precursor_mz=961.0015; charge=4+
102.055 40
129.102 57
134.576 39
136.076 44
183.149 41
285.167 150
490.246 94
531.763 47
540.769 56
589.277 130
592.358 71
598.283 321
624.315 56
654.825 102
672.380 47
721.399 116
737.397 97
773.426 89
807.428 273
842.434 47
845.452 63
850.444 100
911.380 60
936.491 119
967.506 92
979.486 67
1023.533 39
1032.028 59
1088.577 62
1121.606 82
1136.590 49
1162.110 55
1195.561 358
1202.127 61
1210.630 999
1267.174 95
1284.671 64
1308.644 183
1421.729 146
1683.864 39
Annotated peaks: y6 at 672.380, y7 at 773.426, y8 at 936.491, y10 at 1121.606, y11 at 1284.671, y14 at 1683.864, y14++ at 842.434, y16++ at 967.506, y17++ at 1032.028, y18++ at 1088.577, y19++ at 1162.110, y20++ at 1210.630, y20+++ at 807.428, y21++ at 1267.174, b2 at 285.167, b5 at 592.358, b6 at 721.399, b7 at 850.444, b8 at 979.486, b8++ at 490.246, b9++ at 540.769, b10 at 1195.561, b10++ at 598.283, b11 at 1308.644, b11++ at 654.825, b12 at 1421.729, y20-NH3++ at 1202.127, b2-NH3++ at 134.576, b9-H2O++ at 531.763, b10-H2O++ at 589.277, internal-PFLEH at 624.315, internal-PFLEHI at 737.397, imm(E) at 102.055, imm(Y) at 136.076
Best match: RQPPLEEETDIIPFLEHIWNVYGKYTAQQLGR - 99%
Chemical formula: C176H266N46O51
Error: +3.5 ppm
Share of listed intensity explained: 93%
Protein's organism: Akkermansia muciniphila

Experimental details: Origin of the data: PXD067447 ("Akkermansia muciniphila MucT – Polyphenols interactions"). The sample was taken from Akkermansia muciniphila ATCC BAA-835. The sample: strain: MucT (ATCC BAA-835); material: cells; medium: basal medium; treatment: vehicle control; time: 21 h. Cleaved with trypsin. The instrument was Orbitrap Exploris 480, and the fragmentation method was HCD.